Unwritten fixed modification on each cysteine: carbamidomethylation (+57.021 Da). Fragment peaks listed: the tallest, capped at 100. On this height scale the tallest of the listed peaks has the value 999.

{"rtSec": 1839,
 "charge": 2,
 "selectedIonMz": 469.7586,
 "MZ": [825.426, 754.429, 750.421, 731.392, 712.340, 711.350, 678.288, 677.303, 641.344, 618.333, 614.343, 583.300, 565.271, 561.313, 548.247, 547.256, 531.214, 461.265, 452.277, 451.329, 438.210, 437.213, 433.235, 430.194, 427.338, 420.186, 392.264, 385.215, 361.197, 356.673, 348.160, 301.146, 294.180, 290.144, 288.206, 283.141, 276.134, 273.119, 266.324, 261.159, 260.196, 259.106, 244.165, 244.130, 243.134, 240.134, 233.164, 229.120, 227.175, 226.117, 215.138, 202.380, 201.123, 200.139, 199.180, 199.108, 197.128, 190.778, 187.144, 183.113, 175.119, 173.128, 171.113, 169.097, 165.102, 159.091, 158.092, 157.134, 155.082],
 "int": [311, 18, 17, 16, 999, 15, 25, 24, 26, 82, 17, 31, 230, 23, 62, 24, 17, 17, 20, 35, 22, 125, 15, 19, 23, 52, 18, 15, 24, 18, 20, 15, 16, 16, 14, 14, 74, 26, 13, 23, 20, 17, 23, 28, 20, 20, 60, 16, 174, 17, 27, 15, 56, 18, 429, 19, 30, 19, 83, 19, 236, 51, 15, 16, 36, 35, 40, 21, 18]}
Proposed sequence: ILFQFDR - 0.99
Formula: C45H67N11O11 | Monoisotopic mass: 937.5022 Da | Share of listed intensity explained: 71% | Bond coverage: 6 of 6 | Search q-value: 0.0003 | Neutral mass: 937.503 Da | Stretches of unproven order: none
Assigned peaks:
- y1-NH3, 158.092
- y1, 175.119
- a2, 199.180
- b2, 227.175
- int. LF-CO, 233.164
- int. LF, 261.159
- y2-NH3, 273.119
- int. FQ, 276.134
- y4²⁺, 283.141
- y2, 290.144
- y5-NH3²⁺, 348.160
- y5²⁺, 356.673
- y3-NH3, 420.186
- y3, 437.213
- y4-H2O, 547.256
- y4-NH3, 548.247
- y4, 565.271
- y5, 712.340
- y6, 825.426

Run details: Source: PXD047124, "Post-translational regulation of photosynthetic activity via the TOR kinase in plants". Derived from Nicotiana benthamiana. Experimental condition: material: leaf; treatment: biotin labelling; extract: streptavidin enrichment of biotinylated proteins. Proteins were proteolysed with trypsin. The instrument in this experiment was Q Exactive; ions were fragmented by HCD.